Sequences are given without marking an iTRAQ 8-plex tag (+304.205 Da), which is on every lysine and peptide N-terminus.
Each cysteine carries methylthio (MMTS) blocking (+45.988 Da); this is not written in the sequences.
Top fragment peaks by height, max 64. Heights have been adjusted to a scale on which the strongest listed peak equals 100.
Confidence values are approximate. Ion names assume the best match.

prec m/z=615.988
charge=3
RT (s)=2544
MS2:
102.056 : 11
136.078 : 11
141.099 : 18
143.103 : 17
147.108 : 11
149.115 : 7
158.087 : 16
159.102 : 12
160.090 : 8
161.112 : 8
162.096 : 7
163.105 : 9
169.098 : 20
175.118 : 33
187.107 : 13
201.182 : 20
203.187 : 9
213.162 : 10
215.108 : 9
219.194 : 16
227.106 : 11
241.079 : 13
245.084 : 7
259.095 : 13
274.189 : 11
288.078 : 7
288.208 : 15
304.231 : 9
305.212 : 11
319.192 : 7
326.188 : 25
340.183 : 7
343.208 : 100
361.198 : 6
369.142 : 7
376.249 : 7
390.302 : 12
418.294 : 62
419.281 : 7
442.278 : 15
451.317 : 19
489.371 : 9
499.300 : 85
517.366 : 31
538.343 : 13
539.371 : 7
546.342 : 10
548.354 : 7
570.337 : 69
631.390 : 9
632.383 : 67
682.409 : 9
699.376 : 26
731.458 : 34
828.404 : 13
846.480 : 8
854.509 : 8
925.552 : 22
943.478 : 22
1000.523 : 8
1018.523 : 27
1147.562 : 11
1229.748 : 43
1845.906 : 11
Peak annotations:
175.118  y1
343.208  y3
442.278  y4
499.300  y5
570.337  y6
699.376  y7
418.294  b1
517.366  b2
632.383  b3
731.458  b4
846.480  b5
1018.523  b7
1147.562  b8
326.188  y3-NH3
1000.523  b7-H2O
390.302  a1
489.371  a2
169.098  PA internal
102.056  imm(E)
305.212  intact tag
Call: LVDVDGDEEAGVPAR
Match probability: 0.99
Mods: only the fixed ones | Molecular formula: C71[13C]7H128N21[15N]O29 | Share of listed intensity explained: 56% | Cleavages seen: 12 of 14 | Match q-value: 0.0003 | Measured neutral mass: 1844.942 Da | Residues whose order the peaks leave open: G6-D7, P13-A14

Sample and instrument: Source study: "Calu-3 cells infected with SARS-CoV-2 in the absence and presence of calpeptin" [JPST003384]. The biological source of the sample is Homo sapiens. Recorded for this sample: strain: Calu-3; material: cells. The proteins had been digested by trypsin. The mass spectrometer used for acquisition was TripleTOF 5600.